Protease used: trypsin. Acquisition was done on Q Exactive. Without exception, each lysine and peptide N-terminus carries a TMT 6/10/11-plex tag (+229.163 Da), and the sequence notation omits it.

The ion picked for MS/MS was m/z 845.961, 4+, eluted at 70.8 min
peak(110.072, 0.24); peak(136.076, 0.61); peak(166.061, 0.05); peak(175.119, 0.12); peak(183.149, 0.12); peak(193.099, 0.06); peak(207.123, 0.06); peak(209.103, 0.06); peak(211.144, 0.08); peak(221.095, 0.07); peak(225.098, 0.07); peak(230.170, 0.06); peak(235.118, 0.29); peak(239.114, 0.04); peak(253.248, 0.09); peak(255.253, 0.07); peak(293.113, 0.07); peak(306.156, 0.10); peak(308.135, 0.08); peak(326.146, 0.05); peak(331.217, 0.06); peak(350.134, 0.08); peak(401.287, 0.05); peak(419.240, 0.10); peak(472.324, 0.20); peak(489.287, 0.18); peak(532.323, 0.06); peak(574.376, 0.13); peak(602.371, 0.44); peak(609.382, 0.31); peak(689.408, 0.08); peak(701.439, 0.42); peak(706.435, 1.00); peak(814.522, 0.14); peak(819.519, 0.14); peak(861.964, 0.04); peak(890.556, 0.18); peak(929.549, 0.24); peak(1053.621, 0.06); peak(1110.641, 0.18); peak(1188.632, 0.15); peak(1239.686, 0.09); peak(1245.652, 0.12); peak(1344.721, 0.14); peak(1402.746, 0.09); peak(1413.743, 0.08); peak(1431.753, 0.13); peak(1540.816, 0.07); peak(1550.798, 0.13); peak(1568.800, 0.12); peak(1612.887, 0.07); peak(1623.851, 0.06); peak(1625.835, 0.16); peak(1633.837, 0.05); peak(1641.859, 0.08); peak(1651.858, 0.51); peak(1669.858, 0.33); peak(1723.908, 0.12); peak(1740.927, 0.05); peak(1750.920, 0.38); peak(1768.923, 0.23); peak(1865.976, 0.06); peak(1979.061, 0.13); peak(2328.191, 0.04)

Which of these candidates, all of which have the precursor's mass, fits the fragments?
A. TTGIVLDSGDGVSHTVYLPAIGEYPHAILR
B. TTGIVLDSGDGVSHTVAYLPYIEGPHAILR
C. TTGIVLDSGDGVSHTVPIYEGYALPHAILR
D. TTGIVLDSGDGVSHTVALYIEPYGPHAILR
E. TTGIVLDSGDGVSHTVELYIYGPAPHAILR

Best fit: C
Matched b and y fragment ions: 20 for A, 19 for B, 28 for C, 19 for D and 19 for E.

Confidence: secure, 99%
Annotated peaks: 175.12 y1 | 401.29 y3 | 472.32 y4 | 609.38 y5 | 706.44 y6 | 819.52 y7 | 890.56 y8 | 1053.62 y9 | 1110.64 y10 | 1239.69 y11 | 1402.75 y12 | 1612.89 y14 | 331.22 b1 | 489.29 b3 | 602.37 b4 | 701.44 b5 | 814.52 b6 | 929.55 b7 | 1188.63 b10 | 1245.65 b11 | 1344.72 b12 | 1431.75 b13 | 1568.80 b14 | 1669.86 b15 | 1768.92 b16 | 1865.98 b17 | 1979.06 b18 | 2328.19 b21 | 689.41 y6-17 | 1413.74 b13-18 | 1550.80 b14-18 | 1651.86 b15-18 | 1750.92 b16-18 | 574.38 a4 | 1540.82 a14 | 1641.86 a15 | 1740.93 a16 | 183.15 int. PI-28 | 207.12 int. PH-28 | 209.10 int. HA | 211.14 int. PI | 225.10 int. SH | 235.12 int. PH | 239.11 int. HT | 293.11 int. YE | 306.16 int. PHA | 308.14 int. SHT-18 | 326.15 int. SHT | 350.13 int. YEG | 419.24 int. ALPH | 532.32 int. PHAIL | 110.07 H immonium | 136.08 Y immonium | 230.17 whole tag